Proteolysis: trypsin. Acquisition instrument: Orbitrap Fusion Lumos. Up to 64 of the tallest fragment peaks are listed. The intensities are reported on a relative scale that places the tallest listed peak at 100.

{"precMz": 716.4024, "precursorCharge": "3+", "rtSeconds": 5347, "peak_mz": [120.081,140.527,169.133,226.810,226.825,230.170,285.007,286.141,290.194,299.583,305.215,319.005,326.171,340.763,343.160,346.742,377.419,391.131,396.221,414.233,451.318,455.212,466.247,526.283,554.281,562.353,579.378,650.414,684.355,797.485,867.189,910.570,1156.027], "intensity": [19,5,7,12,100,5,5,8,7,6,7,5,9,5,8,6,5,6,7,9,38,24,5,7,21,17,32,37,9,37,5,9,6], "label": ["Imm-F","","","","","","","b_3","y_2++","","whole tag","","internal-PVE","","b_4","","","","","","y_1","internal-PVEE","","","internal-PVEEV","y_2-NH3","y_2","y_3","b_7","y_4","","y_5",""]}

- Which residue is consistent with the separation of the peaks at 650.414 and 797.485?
  gap=147.071; residue=phenylalanine (F); residue mass=147.068

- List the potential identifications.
  1) GDLGVEIPVEEVIFAQK[TMTpro], probability 0.99

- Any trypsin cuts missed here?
  No site was missed.

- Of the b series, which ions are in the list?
  b3, b4 and b7.

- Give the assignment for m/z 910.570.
  At m/z 910.570 the ion is y_5, which denotes the last 5 residues (IFAQK), charge 1+.

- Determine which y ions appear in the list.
  y1, y2, y3, y4 and y5.